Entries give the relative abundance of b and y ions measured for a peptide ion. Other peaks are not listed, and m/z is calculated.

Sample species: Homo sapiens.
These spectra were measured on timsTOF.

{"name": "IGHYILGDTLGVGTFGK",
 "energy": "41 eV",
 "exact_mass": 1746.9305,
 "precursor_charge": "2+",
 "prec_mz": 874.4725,
 "peak_mz": [471.235,584.319,308.172,452.250,697.403,1296.695,778.446,608.340,351.203,1164.626,1051.542,994.520,509.272,1083.583,1277.710,754.425,665.362,869.452,879.493,970.499,1440.773,1397.742,204.134],
 "intensity": [100,64,61,61,59,56,53,45,43,39,38,32,29,28,26,24,17,17,17,16,16,15,14],
 "label": ["b4","b5","b3","y4","b6","b13","y8","y6","y3","y12","y11","y10","y5","b10","y13","b7","y7","b8","y9","b9","y14","b14","y2"]}

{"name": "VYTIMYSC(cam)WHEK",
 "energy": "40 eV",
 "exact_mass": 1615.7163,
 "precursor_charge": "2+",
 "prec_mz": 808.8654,
 "peak_mz": [477.271,1354.592,364.187,759.324,276.155,846.356,263.139,413.214,1140.460,608.311,1253.544,1018.437,599.294,1009.420,1341.575],
 "intensity": [100,93,83,83,82,73,71,70,68,63,57,43,40,37,35],
 "label": ["b4","y10","b3","y5","y2","y6","b2","y3","y8","b5","y9","b8","y4","y7","b10"]}

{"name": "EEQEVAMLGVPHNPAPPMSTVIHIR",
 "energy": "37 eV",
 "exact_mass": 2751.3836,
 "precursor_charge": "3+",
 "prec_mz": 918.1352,
 "peak_mz": [575.824,615.262,1053.587,1150.640,259.092,717.838,833.946,817.340,1034.053,1069.572,1318.730,850.409,1086.514,659.869,968.533,883.480,516.194,425.262,1108.030,1119.106,801.883,686.299,1247.656,538.346,738.462,1233.101,930.424,1183.627,825.494,1602.758,987.445,911.991,387.151],
 "intensity": [100,63,52,40,37,37,36,35,35,34,34,30,30,29,29,29,28,28,28,27,27,21,21,19,19,19,18,17,16,14,13,12,10],
 "label": ["y10^2+","b5","y9","y10","b2","b13^2+","y15^2+","b7","y19^2+","y20^2+","y12","b16^2+","b10","y12^2+","y18^2+","y16^2+","b4","y3","b21^2+","y21^2+","b15^2+","b6","y23^2+","y4","y6","b23^2+","b8","y22^2+","y7","b15","b9","y17^2+","b3"]}

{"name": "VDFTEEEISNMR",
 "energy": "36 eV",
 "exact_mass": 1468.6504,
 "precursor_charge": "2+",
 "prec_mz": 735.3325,
 "peak_mz": [620.318,507.234,878.404,463.219,749.361,850.346,963.431,592.261,306.159,215.103,1255.562,721.304,362.171,1007.446,1108.494,1370.589],
 "intensity": [100,79,68,61,59,52,45,39,39,36,36,35,29,23,17,15],
 "label": ["y5","y4","y7","b4","y6","b7","b8","b5","y2","b2","y10","b6","b3","y8","y9","y11"]}

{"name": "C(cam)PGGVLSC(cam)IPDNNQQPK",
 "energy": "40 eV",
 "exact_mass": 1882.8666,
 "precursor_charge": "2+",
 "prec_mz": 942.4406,
 "peak_mz": [244.166,940.448,1626.790,944.433,471.202,1053.532,315.112,671.318,1300.595,1270.555,1213.563,843.396,584.286,372.134],
 "intensity": [100,82,66,63,42,36,36,33,30,29,29,26,23,18],
 "label": ["y2","y8","y15","b9","b5","y9","b3","b7","y11","b12","y10","y7","b6","b4"]}

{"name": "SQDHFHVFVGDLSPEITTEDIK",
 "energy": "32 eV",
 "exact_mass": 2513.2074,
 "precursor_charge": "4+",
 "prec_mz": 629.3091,
 "peak_mz": [635.286,706.362,523.274,735.344,605.314,499.728,752.311,426.193,848.392,691.828,468.184,819.446,260.197,577.773,1269.565,950.489,376.659,851.379,1045.541,709.357,998.448,1382.649,948.488,504.266,615.252,1097.516,375.224,474.748,1469.681,549.262,1154.538],
 "intensity": [100,94,45,38,37,27,26,24,23,18,18,16,15,15,15,13,11,10,9,8,8,8,8,7,7,7,7,7,7,5,5],
 "label": ["b11^2+","y6","y9^2+","b13^2+","y5","b8^2+","b6","b7^2+","b15^2+","b12^2+","b4","y7","y2","b10^2+","b11","y17^2+","b6^2+","b7","y9","y13^2+","b8","b12","y8","y4","b5","b9","y3","y8^2+","b13","b9^2+","b10"]}

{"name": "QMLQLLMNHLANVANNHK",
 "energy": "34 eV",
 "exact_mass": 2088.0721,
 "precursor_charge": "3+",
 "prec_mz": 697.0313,
 "peak_mz": [373.190,559.297,794.922,915.494,681.838,738.380,858.952,981.014,682.363,867.443,796.406,972.501,583.295,1231.629,1362.670],
 "intensity": [100,83,72,72,63,58,49,48,44,42,39,34,30,26,25],
 "label": ["b3","y10^2+","y14^2+","y16^2+","y12^2+","y13^2+","y15^2+","y17^2+","y6","y8","y7","b8","y5","y11","y12"]}

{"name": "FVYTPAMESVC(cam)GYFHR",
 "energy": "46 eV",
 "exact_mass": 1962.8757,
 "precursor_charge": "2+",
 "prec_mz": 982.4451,
 "peak_mz": [679.345,1026.460,1025.462,312.178,1453.635,459.246,511.255,410.207,1285.545,1154.505,1285.559,247.144,1505.644,679.331,938.430,1125.529,839.362,1554.683,939.428],
 "intensity": [100,84,83,77,77,76,69,68,66,65,57,53,53,49,49,46,34,32,31],
 "label": ["b6","b9","y8","y2","y12","y3","b4","b3","y10","y9","b11","b2","b13","y5","y7","b10","y6","y13","b8"]}